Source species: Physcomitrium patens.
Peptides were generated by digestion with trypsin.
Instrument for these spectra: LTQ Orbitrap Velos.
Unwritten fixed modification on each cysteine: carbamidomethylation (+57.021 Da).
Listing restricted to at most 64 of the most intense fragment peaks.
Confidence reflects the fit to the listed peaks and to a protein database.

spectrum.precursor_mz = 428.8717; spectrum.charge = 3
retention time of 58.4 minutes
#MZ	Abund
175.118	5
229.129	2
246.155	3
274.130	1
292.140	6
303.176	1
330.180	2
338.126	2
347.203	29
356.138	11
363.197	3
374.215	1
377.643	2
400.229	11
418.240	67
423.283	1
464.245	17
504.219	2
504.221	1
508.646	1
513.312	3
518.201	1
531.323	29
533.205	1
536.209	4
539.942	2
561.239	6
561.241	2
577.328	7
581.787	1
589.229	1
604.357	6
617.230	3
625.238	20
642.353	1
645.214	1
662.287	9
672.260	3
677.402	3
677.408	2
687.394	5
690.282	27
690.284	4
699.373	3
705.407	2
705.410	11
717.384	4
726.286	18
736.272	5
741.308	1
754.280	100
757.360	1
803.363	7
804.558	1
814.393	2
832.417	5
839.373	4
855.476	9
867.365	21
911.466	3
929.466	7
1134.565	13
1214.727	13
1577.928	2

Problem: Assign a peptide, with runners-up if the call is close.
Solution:
1. M(ox)AHPDGELATAR 99%

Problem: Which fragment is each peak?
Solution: 175.118 [y1] | 229.129 [y2-17] | 246.155 [y2] | 292.140 [b3-64] | 330.180 [y3-17] | 338.126 [b3-18] | 347.203 [y3] | 356.138 [b3] | 377.643 [b7^2] | 400.229 [y4-18] | 418.240 [y4] | 504.219 [b5-64] | 513.312 [y5-18] | 531.323 [y5] | 561.241 [b6-64] | 625.238 [b6] | 642.353 [y6-18] | 690.282 [b7-64] | 699.373 [y7-18] | 717.384 [y7] | 726.286 [a7] | 736.272 [b7-18] | 754.280 [b7] | 803.363 [b8-64] | 832.417 [y8] | 839.373 [a8] | 867.365 [b8] | 929.466 [y9]